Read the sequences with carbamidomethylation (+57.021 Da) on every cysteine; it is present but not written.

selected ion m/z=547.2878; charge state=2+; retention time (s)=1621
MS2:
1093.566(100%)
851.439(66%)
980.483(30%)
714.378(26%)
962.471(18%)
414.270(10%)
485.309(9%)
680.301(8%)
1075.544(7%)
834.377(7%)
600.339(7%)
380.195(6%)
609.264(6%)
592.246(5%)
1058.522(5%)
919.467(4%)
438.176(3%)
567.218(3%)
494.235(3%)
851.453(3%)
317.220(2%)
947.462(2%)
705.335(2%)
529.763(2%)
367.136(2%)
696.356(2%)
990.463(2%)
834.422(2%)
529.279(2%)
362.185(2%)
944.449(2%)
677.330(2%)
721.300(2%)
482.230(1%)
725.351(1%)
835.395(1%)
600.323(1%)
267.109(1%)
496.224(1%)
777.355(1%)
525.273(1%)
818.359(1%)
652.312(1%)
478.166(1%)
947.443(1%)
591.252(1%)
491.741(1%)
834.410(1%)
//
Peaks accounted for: 317.220 y3 +GLK, 414.270 y4 +P, 485.309 y5 +A, 600.339 y6 +D, 714.378 y7 +N, 851.439 y8 +H, 980.483 y9 +E, 380.195 b3 +IEH, 494.235 b4 +N, 609.264 b5 +D, 680.301 b6 +A, 777.355 b7 +P, 834.377 b8 +G, 947.462 b9 +L, 834.410 y8-NH3, 962.471 y9-H2O, 482.230 y9-NH3^2, 362.185 b3-H2O, 591.252 b5-H2O, 919.467 a9, 1093.566 precursor, 267.109 internal-EH, 367.136 internal-HND, 438.176 internal-HNDA
Leading candidate: IEHNDAPGLK, 99%
Monoisotopic mass: 1092.5564 Da; Matched intensity: 86%; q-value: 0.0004; Source protein: Uncharacterized protein (A0A6M4B9T0); Measured neutral mass: 1092.561 Da; Peptide ends: one end was not made by the enzyme

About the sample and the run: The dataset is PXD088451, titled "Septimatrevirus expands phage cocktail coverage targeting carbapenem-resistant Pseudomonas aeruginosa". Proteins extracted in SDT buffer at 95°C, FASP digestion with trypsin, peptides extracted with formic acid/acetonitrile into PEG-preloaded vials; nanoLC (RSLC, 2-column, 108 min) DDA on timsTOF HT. Proteins were subjected to digestion with trypsin. Acquisition was done on timsTOF HT.